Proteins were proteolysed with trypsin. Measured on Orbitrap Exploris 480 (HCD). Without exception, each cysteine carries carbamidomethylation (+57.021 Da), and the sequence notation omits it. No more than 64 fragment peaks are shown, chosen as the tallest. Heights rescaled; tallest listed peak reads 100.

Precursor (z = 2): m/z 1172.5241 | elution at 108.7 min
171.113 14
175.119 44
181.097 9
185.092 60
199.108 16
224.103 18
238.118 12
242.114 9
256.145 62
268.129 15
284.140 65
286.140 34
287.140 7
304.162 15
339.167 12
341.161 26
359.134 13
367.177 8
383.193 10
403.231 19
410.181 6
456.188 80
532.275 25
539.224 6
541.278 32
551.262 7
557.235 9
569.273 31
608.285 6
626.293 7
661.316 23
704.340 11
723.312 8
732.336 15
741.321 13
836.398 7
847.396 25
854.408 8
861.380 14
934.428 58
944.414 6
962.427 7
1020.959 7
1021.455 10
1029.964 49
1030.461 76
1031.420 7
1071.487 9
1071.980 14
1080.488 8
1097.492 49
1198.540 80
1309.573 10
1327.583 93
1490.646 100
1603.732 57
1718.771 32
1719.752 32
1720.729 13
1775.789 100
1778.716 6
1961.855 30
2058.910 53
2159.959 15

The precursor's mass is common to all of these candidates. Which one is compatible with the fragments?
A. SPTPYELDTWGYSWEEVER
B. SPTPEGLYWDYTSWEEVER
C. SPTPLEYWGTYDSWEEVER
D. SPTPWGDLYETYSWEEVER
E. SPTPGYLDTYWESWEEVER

Option: D; peptide: SPTPWGDLYETYSWEEVER. Matches (b and y ions) = 16 for A, 18 for B, 16 for C, 26 for D and 15 for E.

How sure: 99%
Ion assignments: y(1) = 175.12 | y(2) = 304.16 | y(3) = 403.23 | y(4) = 532.28 | y(5) = 661.32 | y(6) = 847.40 | y(7) = 934.43 | y(8) = 1097.49 | y(9) = 1198.54 | y(10) = 1327.58 | y(11) = 1490.65 | y(12) = 1603.73 | y(13) = 1718.77 | y(14) = 1775.79 | y(15) = 1961.86 | y(16) = 2058.91 | y(16)++ = 1029.96 | y(17) = 2159.96 | y(17)++ = 1080.49 | b(2) = 185.09 | b(3) = 286.14 | b(4) = 383.19 | b(5) = 569.27 | b(6) = 626.29 | b(7) = 741.32 | b(8) = 854.41 | y(10)-H2O = 1309.57 | y(16)-H2O++ = 1020.96 | y(16)-NH3++ = 1021.46 | y(17)-H2O++ = 1071.49 | y(17)-NH3++ = 1071.98 | b(3)-H2O = 268.13 | b(5)-H2O = 551.26 | b(6)-H2O = 608.29 | b(7)-H2O = 723.31 | b(8)-H2O = 836.40 | a(5) = 541.28 | int(PT-CO) = 171.11 | int(PT-H2O) = 181.10 | int(PT) = 199.11 | int(PW-CO) = 256.15 | int(PW) = 284.14 | int(PWG) = 341.16 | int(WGD) = 359.13 | int(PWGD) = 456.19 | int(PWGDLY) = 732.34 | y(16)++ 13C = 1030.46